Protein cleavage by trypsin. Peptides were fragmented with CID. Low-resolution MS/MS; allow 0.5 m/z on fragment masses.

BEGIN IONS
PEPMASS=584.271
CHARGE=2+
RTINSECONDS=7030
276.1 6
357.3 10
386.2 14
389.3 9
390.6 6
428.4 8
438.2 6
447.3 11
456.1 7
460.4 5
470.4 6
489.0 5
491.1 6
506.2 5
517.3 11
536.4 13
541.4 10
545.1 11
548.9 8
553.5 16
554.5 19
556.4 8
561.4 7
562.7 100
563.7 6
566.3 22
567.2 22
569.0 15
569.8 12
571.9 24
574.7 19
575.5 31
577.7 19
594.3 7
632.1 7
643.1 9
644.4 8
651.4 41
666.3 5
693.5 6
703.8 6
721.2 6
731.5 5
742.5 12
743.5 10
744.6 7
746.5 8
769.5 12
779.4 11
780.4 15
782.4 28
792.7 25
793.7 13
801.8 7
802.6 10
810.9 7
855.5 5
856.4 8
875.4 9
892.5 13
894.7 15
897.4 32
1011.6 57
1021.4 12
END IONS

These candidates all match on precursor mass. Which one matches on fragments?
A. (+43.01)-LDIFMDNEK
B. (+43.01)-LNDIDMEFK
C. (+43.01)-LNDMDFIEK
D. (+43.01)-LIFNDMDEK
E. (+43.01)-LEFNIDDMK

The peptide is (+43.01)-LNDMDFIEK (C).

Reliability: probable, 90%
Fragment assignments: {"y2": 276.1, "y3": 389.3, "y4": 536.4, "y5": 651.4, "y6": 782.4, "y7": 897.4, "y8": 1011.6, "y8++": 506.2, "b3": 386.2, "b4": 517.3, "b5": 632.1, "b6": 779.4, "b7": 892.5, "b8": 1021.4, "b7-NH3": 875.4, "p-H2O++": 575.5}